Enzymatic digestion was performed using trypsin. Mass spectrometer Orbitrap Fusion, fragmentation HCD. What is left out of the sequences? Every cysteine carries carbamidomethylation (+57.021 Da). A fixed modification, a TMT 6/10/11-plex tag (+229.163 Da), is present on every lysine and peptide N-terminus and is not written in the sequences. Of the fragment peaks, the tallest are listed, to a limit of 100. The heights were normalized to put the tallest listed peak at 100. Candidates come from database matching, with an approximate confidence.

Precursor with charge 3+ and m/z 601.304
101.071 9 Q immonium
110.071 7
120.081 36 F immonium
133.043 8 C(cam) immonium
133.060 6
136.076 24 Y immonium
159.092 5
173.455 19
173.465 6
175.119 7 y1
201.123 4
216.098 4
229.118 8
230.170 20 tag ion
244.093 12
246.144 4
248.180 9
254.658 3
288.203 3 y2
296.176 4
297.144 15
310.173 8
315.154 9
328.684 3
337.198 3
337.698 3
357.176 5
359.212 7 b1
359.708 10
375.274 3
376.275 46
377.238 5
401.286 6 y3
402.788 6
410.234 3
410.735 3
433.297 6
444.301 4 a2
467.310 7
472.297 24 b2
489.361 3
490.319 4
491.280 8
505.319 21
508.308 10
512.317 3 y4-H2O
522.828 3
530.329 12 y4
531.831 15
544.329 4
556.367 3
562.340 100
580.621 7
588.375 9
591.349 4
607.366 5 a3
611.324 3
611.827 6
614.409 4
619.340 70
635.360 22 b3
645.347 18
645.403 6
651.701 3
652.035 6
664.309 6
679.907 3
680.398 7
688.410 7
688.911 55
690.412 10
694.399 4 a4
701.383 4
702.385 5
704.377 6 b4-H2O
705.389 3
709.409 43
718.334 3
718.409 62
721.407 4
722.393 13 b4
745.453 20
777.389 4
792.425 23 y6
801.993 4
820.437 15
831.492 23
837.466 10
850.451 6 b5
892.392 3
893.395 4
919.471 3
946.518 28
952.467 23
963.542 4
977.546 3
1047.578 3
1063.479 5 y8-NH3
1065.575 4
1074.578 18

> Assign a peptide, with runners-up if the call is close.
ELYSQCFDELIR
Chance of being right: 99%
Next best: none

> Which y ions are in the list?
y1, y2, y3, y4 and y6.

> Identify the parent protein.
Axonemal dynein light intermediate polypeptide 1 (DNALI1, O14645), residues 126 to 137.